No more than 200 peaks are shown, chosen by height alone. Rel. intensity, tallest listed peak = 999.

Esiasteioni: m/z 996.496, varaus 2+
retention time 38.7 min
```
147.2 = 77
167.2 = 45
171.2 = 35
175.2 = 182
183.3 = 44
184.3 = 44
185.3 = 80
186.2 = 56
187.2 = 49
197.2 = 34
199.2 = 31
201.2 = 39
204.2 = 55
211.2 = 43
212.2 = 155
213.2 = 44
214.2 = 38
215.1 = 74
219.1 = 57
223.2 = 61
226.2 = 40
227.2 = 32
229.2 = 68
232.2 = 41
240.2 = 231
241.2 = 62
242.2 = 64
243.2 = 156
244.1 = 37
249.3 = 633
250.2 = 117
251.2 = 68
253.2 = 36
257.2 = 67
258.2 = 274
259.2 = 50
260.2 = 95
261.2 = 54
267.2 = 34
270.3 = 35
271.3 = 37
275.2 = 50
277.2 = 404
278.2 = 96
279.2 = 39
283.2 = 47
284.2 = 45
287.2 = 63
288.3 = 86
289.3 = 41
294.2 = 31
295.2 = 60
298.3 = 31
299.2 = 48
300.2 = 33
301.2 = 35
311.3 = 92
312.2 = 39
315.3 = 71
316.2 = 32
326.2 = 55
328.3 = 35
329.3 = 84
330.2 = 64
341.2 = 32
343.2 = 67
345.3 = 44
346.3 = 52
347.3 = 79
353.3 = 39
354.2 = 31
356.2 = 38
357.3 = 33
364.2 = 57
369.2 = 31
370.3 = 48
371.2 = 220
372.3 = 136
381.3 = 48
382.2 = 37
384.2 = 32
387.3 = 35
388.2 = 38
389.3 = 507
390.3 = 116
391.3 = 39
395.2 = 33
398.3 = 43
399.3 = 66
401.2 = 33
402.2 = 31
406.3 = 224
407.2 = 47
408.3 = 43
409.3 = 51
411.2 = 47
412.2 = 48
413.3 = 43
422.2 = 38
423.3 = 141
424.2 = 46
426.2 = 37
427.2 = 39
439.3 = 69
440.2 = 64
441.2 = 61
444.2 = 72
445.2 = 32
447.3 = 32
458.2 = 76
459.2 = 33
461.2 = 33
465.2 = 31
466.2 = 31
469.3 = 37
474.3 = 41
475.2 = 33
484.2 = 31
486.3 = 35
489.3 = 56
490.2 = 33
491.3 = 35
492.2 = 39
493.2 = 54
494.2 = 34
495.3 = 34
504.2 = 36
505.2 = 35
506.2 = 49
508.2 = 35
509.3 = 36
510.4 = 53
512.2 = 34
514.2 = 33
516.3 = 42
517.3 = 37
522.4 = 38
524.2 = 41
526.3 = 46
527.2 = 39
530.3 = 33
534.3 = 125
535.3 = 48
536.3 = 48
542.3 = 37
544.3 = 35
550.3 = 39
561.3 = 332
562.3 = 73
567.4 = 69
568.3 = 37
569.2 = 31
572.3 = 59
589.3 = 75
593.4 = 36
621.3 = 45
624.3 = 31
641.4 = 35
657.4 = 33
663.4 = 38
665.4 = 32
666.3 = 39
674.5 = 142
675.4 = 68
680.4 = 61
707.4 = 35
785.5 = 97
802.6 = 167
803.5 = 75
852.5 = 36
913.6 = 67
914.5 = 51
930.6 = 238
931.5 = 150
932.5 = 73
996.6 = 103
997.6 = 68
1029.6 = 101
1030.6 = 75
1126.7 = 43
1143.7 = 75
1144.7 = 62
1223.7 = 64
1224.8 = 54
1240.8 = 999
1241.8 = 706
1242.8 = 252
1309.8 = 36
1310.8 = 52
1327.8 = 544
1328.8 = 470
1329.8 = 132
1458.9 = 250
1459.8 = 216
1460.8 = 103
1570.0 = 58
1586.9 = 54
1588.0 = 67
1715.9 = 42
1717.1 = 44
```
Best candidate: YLEQMSPNVQQIGDTLR, near certain, 99%
Modified residues: none
Formula: C85H138N24O29S
Bonds covered: 14 of 16
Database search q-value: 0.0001
From protein: Basement membrane-specific heparan sulfate proteoglycan core protein isoform X32 (LOC409722, A0A7M7MMJ1)
Position in protein: 2614-2630
Organism: Apis mellifera
Measured neutral mass: 1990.977 Da
Peak identities: 175.2 = y(1) | 249.3 = a(2) | 260.2 = b(2)-NH3 | 270.3 = y(2)-H2O | 271.3 = y(2)-NH3 | 277.2 = b(2) | 288.3 = y(2) | 371.2 = y(3)-H2O | 388.2 = b(3)-H2O | 389.3 = y(3) | 390.3 = y(3) M+1 | 406.3 = b(3) | 407.2 = b(3) M+1 | 516.3 = b(4)-H2O | 534.3 = b(4) | 535.3 = b(4) M+1 | 544.3 = y(5)-NH3 | 561.3 = y(5) | 562.3 = y(5) M+1 | 665.4 = b(5) | 674.5 = y(6) | 675.4 = y(6) M+1 | 802.6 = y(7) | 803.5 = y(7) M+1 | 913.6 = y(8)-NH3 | 930.6 = y(8) | 931.5 = y(8) M+1 | 1029.6 = y(9) | 1030.6 = y(9) M+1 | 1126.7 = y(10)-NH3 | 1143.7 = y(10) | 1144.7 = y(10) M+1 | 1223.7 = y(11)-NH3 | 1224.8 = y(11)-NH3 M+1 | 1240.8 = y(11) | 1241.8 = y(11) M+1 | 1309.8 = y(12)-H2O | 1310.8 = y(12)-NH3 | 1327.8 = y(12) | 1328.8 = y(12) M+1 | 1458.9 = y(13) | 1459.8 = y(13) M+1 | 1715.9 = y(15) | 1717.1 = y(15) M+1

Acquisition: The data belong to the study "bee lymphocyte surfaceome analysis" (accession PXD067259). The origin of the sample is Apis mellifera. The sample: material: hemocytes; extract: cell-surface tryptic shaving peptides. The proteins had been digested by trypsin. Instrument: Orbitrap Exploris 240; fragmentation: HCD. Fragments were measured at unit resolution, so match them within 0.5 m/z.